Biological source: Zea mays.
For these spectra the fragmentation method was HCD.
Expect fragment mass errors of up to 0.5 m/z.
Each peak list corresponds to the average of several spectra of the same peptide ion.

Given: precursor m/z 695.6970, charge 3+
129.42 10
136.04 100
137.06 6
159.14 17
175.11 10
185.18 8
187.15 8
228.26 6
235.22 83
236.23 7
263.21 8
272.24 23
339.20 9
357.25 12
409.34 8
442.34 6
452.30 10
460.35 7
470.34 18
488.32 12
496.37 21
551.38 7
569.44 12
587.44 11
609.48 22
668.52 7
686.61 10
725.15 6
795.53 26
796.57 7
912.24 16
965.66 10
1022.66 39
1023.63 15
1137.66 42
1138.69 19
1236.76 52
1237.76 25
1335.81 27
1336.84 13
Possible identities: {"YVN(deam)GTTLVVDGGLWLSHPR": 0.99}
Mods: deamidation on N3 | Chemical formula: C95H145N25O28 | Calculated monoisotopic mass: 2084.0691 Da | Order taken from the database: Y1-V2, N3-G4, G12-L13
Peak labels:
129.42 10 ?
136.04 100 imm(Y)
137.06 6 ?
159.14 17 imm(W)
175.11 10 y1
185.18 8 ?
187.15 8 ?
228.26 6 ?
235.22 83 a2
236.23 7 ?
263.21 8 b2
272.24 23 y2
339.20 9 ?
357.25 12 ?
409.34 8 y3
442.34 6 ?
452.30 10 ?
460.35 7 ?
470.34 18 ?
488.32 12 ?
496.37 21 y4
551.38 7 y15^3
569.44 12 y10^2
587.44 11 ?
609.48 22 y5
668.52 7 y12^2
686.61 10 ?
725.15 6 y13^2
795.53 26 y6
796.57 7 y6+i
912.24 16 y17^2
965.66 10 y8
1022.66 39 y9
1023.63 15 y9+i
1137.66 42 y10
1138.69 19 y10+i
1236.76 52 y11
1237.76 25 y11+i
1335.81 27 y12
1336.84 13 y12+i